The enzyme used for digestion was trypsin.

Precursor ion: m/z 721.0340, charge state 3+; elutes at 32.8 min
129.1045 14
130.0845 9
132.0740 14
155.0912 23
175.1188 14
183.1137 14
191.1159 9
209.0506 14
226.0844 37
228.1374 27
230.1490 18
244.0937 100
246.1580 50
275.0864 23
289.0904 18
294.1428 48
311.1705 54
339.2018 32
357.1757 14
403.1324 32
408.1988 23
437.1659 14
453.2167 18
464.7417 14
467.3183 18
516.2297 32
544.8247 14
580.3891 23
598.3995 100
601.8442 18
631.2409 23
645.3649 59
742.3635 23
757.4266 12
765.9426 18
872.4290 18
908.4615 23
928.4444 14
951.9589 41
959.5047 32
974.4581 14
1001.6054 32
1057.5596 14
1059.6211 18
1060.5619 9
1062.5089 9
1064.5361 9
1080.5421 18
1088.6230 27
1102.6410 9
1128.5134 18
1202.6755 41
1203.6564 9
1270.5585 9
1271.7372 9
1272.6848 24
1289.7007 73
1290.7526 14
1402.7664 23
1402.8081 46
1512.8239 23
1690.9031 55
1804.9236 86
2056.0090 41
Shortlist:
#1 ENINC[+57.0215]QLSNSSSTKPGALLK [99%]
Elemental formula: C89H153N27O33S
Precursor error: -2.0 ppm
Bond coverage: 10 of 19
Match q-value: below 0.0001
Observed mass: 2160.080 Da
Annotated peaks: 244.0937 = b2+, 598.3995 = y6+, 1804.9236 = y17+, 1289.7007 = y13+, 645.3649 = y13++, 1690.9031 = y16+, 1402.8081 = y14+, 1202.6755 = y12+, 226.0844 = b2-H2O+, 959.5047 = y18++, 516.2297 = internal INC[+57.0215]Q, 339.2018 = internal PGAL, 1001.6054 = y10+, 1088.6230 = y11+, 228.1374 = internal NI, 1272.6848 = y13-NH3+, 631.2409 = b5+, 1512.8239 = y15-H2O+, 230.1490 = internal TK, 453.2167 = b4-H2O+, 601.8442 = y12++, 765.9426 = y15++, 357.1757 = b3+, 129.1045 = y1-H2O+, 544.8247 = y11++, 757.4266 = y15-NH3++, 130.0845 = y1-NH3+